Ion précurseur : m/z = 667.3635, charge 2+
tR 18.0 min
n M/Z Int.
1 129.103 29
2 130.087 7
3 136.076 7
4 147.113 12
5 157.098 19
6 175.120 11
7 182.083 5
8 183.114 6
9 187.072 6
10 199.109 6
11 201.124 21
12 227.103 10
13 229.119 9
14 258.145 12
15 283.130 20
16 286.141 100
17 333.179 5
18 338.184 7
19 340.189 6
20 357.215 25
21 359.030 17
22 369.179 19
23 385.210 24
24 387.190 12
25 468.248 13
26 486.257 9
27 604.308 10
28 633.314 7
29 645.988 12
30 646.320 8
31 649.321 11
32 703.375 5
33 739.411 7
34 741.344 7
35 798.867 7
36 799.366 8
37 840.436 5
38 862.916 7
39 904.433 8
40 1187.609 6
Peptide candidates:
1. GVTLRPDVYGEK - 80%
Neutral mass: 1332.712 Da
Fragment matches:
- a2, 129.103
- y1-NH3, 130.087
- Y immonium, 136.076
- y1, 147.113
- b2, 157.098
- b3, 258.145
- y3, 333.179
- b7, 739.411
- b11, 1187.609

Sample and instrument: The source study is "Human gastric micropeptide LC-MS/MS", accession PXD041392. Species: Homo sapiens. Protein cleavage by trypsin. Instrument: Orbitrap Fusion Lumos (fragmentation by HCD).